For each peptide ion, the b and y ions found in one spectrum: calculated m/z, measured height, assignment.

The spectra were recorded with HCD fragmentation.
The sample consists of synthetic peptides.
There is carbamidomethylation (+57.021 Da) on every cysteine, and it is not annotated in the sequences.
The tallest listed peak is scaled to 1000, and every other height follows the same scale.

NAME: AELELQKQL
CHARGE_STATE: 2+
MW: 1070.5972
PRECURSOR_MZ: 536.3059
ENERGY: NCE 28
Peak	mz	relative abundance	annotation
1	132.102	124	y1
2	201.087	1000	b2
3	260.160	122	y2
4	314.171	292	b3
5	388.255	354	y3
6	436.266	127	y7^2+
7	443.214	212	b4
8	470.759	66	b8^2+
9	516.314	235	y4
10	556.298	100	b5
11	629.398	480	y5
12	684.356	97	b6
13	758.441	420	y6
14	812.451	89	b7
15	871.525	459	y7
16	940.510	177	b8
17	1000.567	25	y8
//

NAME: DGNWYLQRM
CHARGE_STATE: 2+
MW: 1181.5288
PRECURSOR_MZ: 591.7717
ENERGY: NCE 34
Peak	mz	relative abundance	annotation
1	150.058	53	y1
2	173.056	136	b2
3	287.099	356	b3
4	306.159	244	y2
5	355.686	4	y5^2+
6	434.218	397	y3
7	448.726	10	y6^2+
8	473.178	79	b4
9	517.246	6	b8^2+
10	547.302	941	y4
11	636.241	19	b5
12	710.365	1000	y5
13	896.445	311	y6
14	1010.488	25	y7
15	1033.485	6	b8
//

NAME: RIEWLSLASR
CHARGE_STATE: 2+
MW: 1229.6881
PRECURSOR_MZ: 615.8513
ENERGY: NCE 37
Peak	mz	relative abundance	annotation
1	175.119	1000	y1
2	262.151	109	y2
3	270.192	72	b2
4	333.188	100	y3
5	349.703	17	b5^2+
6	393.219	116	b6^2+
7	399.235	394	b3
8	446.272	101	y4
9	449.761	8	b7^2+
10	485.279	10	b8^2+
11	533.304	263	y5
12	585.314	203	b4
13	646.388	267	y6
14	698.398	198	b5
15	785.430	413	b6
16	832.468	485	y7
17	898.515	270	b7
18	961.510	448	y8
19	969.552	226	b8
20	1056.584	154	b9
21	1074.594	431	y9
//

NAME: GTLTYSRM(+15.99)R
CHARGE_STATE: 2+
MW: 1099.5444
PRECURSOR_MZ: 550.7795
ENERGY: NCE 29
Peak	mz	relative abundance	annotation
1	159.076	289	b2
2	175.119	1000	y1
3	373.208	380	b4
4	415.203	129	y6^2+
5	471.745	159	y7^2+
6	779.405	332	b7
7	829.398	156	y6
8	926.440	377	b8
//

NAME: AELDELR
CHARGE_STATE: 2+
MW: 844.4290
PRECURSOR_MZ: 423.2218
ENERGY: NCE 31
Peak	mz	relative abundance	annotation
1	175.119	146	y1
2	201.087	368	b2
3	288.203	317	y2
4	314.171	4	b3
5	323.182	6	y5^2+
6	417.246	331	y3
7	532.273	495	y4
8	645.357	1000	y5
9	774.399	112	y6
//

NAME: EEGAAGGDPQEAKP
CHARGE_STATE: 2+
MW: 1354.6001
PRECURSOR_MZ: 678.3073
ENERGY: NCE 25
Peak	mz	relative abundance	annotation
1	116.071	192	y1
2	244.166	331	y2
3	259.092	184	b2
4	315.203	135	y3
5	316.114	115	b3
6	387.151	198	b4
7	444.245	101	y4
8	449.717	12	y9^2+
9	458.188	183	b5
10	485.235	94	y10^2+
11	515.210	55	b6
12	520.754	19	y11^2+
13	549.265	81	y12^2+
14	572.231	22	b7
15	613.786	33	y13^2+
16	620.776	25	b13^2+
17	669.357	491	y6
18	687.258	148	b8
19	784.384	91	y7
20	841.405	205	y8
21	898.427	1000	y9
22	912.369	40	b10
23	969.464	662	y10
24	1040.501	60	y11
25	1041.412	88	b11
26	1097.522	278	y12
27	1112.449	235	b12
28	1240.544	45	b13
//

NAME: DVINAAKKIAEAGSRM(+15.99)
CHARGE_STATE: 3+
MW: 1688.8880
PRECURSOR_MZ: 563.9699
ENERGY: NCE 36
Peak	mz	relative abundance	annotation
1	166.053	117	y1
2	205.097	5	y3^2+
3	215.103	1000	b2
4	233.608	14	y4^2+
5	269.126	25	y5^2+
6	322.154	19	y2
7	328.187	144	b3
8	333.647	5	y6^2+
9	369.166	6	y7^2+
10	409.186	40	y3
11	420.751	9	b8^2+
12	425.708	5	y8^2+
13	442.230	42	b4
14	466.208	279	y4
15	477.293	33	b9^2+
16	489.755	105	y9^2+
17	512.811	15	b10^2+
18	513.267	33	b5
19	537.245	332	y5
20	553.803	111	y10^2+
21	577.332	12	b11^2+
22	584.304	24	b6
23	589.322	172	y11^2+
24	612.851	7	b12^2+
25	624.840	235	y12^2+
26	641.362	53	b13^2+
27	666.288	198	y6
28	681.862	557	y13^2+
29	737.325	320	y7
30	840.494	39	b8
31	850.409	166	y8
32	953.578	10	b9
33	978.504	97	y9
34	1106.599	10	y10
//

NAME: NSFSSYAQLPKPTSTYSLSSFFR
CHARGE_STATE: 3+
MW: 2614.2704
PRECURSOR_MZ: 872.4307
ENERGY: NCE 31
Peak	mz	relative abundance	annotation
1	175.119	83	y1
2	202.082	557	b2
3	322.187	39	y2
4	349.151	533	b3
5	436.183	82	b4
6	469.256	37	y3
7	556.288	100	y4
8	643.320	312	y5
9	696.843	310	y12^2+
10	756.404	151	y6
11	760.891	170	y13^2+
12	809.417	611	y14^2+
13	843.436	352	y7
14	865.959	365	y15^2+
15	885.374	21	b8
16	929.989	157	y16^2+
17	965.507	488	y17^2+
18	998.458	46	b9
19	1006.499	187	y8
20	1047.039	309	y18^2+
21	1090.555	451	y19^2+
22	1107.547	108	y9
23	1134.071	1000	y20^2+
24	1194.579	115	y10
25	1207.605	549	y21^2+
26	1251.121	53	y22^2+
27	1295.627	91	y11
28	1392.679	860	y12
29	1520.774	72	y13
30	1617.827	556	y14
31	1730.911	42	y15
32	1858.970	16	y16
//

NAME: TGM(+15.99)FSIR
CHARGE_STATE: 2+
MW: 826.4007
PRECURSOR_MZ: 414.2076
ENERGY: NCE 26
Peak	mz	relative abundance	annotation
1	159.076	259	b2
2	175.119	114	y1
3	261.655	11	y4^2+
4	288.203	90	y2
5	306.112	139	b3
6	335.173	283	y5^2+
7	363.684	115	y6^2+
8	375.235	379	y3
9	453.180	16	b4
10	522.303	1000	y4
11	540.212	8	b5
12	669.339	358	y5
13	726.360	333	y6
//